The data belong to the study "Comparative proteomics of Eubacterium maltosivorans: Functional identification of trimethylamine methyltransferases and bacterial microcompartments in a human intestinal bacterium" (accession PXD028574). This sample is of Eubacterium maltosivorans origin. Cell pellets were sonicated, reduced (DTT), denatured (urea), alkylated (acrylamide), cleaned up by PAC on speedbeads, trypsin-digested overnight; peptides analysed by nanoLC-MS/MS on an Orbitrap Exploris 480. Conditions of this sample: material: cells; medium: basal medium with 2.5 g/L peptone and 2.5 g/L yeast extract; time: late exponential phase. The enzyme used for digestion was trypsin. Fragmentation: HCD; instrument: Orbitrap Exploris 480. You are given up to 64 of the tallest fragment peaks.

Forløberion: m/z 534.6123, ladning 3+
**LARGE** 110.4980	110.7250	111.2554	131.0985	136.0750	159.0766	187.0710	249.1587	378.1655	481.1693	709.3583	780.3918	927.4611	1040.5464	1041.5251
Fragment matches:
- y8, 927.4611
- y7, 780.3918
- y9, 1040.5464
- immonium Y, 136.0750
- b2, 187.0710
- int. DVY, 378.1655
- y6, 709.3583
- a2, 159.0766
Likeliest peptide: ADVYIIFAMTDKSK
Match probability: 90%
Formula: C73H116N16O22S
Calculated monoisotopic mass: 1600.8171 Da
Mass error: -1.3 ppm
Explained intensity: 59%
Bonds covered: 5 of 13
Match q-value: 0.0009
Protein match: Acyl-CoA dehydrogenase (CPZ25_015210, A0A4P9CAK9)
Organism: Eubacterium maltosivorans
Observed mass: 1600.815 Da